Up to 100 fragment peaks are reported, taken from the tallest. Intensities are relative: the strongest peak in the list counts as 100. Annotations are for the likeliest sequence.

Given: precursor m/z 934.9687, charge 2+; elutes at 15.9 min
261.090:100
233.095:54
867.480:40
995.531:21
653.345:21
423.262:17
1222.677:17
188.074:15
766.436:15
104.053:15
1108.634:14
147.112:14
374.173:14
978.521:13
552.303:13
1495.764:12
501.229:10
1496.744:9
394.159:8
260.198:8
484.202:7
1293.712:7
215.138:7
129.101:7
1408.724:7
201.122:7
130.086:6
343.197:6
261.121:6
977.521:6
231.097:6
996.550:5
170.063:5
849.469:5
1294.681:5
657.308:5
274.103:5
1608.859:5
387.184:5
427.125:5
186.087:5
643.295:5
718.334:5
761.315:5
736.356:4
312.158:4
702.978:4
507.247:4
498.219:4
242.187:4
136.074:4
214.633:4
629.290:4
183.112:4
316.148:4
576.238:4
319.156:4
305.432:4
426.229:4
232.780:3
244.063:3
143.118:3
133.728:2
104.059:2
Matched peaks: 261.090 [b2], 233.095 [a2], 867.480 [y7], 995.531 [y8], 653.345 [y5], 423.262 [y3], 1222.677 [y10], 766.436 [y6], 104.053 [imm. M], 1108.634 [y9], 147.112 [y1], 374.173 [b3], 978.521 [y8-NH3], 552.303 [y4], 1495.764 [y13], 394.159 [internal-TEY], 260.198 [y2], 1293.712 [y11], 215.138 [internal-TL], 129.101 [y1-H2O], 1408.724 [y12], 201.122 [internal-LS], 130.086 [y1-NH3], 343.197 [internal-LQT], 977.521 [y8-H2O], 231.097 [internal-TE], 849.469 [y7-H2O], 274.103 [internal-SDA], 1608.859 [y14], 186.087 [internal-AN], 761.315 [b7], 507.247 [internal-LTEY], 242.187 [y2-H2O], 136.074 [imm. Y], 183.112 [internal-LS-H2O], 316.148 [internal-LSD], 576.238 [b5]
Top hit: MELSDANLQTLTEYLK (0.99)
Modifications: none; Formula: C81H133N19O29S; Calculated mass: 1867.9237 Da; Precursor error: -0.5 ppm; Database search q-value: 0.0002

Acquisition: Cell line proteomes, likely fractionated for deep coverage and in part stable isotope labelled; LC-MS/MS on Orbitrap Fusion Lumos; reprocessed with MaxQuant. The protein sample was treated with trypsin for digestion. The data come from Orbitrap Fusion Lumos.